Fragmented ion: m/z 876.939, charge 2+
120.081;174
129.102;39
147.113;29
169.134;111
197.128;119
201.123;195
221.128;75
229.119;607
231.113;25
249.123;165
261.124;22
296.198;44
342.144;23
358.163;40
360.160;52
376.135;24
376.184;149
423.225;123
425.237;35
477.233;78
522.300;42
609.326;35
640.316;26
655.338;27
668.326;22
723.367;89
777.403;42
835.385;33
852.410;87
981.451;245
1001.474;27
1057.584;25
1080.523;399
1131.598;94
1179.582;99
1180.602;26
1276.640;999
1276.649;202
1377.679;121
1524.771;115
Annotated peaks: y1 +K at 147.113; y3 +FE at 423.225; y4 +V at 522.300; y5 +S at 609.326; y6 +N at 723.367; y7 +E at 852.410; y8 +E at 981.451; y9 +V at 1080.523; y10 +V at 1179.582; y11 +P at 1276.640; y12 +T at 1377.679; y13 +F at 1524.771; b2 +VE at 229.119; b3 +F at 376.184; b4 +T at 477.233; y1-18 at 129.102; y7-17 at 835.385; b6-18 at 655.338; a2 at 201.123; int. PV-28 at 169.134; int. PV at 197.128; int. FT-28 at 221.128; int. FT-18 at 231.113; int. FT at 249.123; int. PVV at 296.198; int. VEE at 358.163; int. PVVE at 425.237; int. PVVEEN at 668.326; immonium F at 120.081
Rank 1: VEFTPVVEENSVFEK
Match confidence: 99%
Modified residues: none | Monoisotopic mass: 1751.8618 Da | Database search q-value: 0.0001 | Source protein: Nuclear pore complex protein Nup50-like (LOC113507998, A0A7E5X0P3) | Protein positions: 473-487 | Observed mass: 1751.863 Da | Order not shown by the fragments: V1-E2, F13-E14

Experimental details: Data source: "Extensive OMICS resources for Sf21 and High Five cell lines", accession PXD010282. The study covers Spodoptera frugiperda and Trichoplusia ni. Recorded for this sample: strain: High Five; material: cells; extract: tryptic peptides, high pH reversed-phase prefractionated; method: MaxQuant Andromeda peak list, HCD FTMS. Digestion of the proteins employed trypsin. These are deconvoluted peaks, so an ion of higher charge, the precursor included, can appear at its 1+ m/z.